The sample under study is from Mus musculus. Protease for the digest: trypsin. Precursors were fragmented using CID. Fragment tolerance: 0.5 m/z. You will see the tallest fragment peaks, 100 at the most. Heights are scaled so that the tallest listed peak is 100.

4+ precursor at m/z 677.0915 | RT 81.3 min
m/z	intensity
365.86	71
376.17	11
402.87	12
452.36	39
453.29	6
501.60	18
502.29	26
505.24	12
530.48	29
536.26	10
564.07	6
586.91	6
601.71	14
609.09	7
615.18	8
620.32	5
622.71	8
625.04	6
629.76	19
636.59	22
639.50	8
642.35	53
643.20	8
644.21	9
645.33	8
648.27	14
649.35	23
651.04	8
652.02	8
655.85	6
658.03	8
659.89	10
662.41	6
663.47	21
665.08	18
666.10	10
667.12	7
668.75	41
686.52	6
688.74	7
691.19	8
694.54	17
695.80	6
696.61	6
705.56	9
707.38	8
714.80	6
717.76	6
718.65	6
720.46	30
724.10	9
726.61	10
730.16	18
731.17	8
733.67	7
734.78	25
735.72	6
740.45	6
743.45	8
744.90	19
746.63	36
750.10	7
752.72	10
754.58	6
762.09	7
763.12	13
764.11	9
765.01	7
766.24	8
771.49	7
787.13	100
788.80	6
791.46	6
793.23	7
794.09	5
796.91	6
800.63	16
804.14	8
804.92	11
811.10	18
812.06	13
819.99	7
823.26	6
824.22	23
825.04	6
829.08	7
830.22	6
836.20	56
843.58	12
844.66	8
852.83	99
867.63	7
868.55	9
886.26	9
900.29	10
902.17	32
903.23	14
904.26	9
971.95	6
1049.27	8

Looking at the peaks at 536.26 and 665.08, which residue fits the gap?
Gap 128.82: glutamate (E), residue mass 129.04.

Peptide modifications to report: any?
Yes - a TMT 6/10/11-plex tag on the N-terminus, carbamidomethylation on C1 and carbamidomethylation on C20.

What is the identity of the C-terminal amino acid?
Arginine, written R.

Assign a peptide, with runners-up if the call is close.
1. (tmt)-C(cam)STLLVVGDNSPAVEAVVEC(cam)NSR: confident, 99%

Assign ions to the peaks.
852.83 y(16)^2+
452.36 b(6)^2+
902.17 y(17)^2+
824.22 y(15)^2+
665.08 y(5)
376.17 y(3)
536.26 y(4)

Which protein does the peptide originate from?
Protein NDRG3 (Ndrg3, Q9QYF9), residues 254 to 276.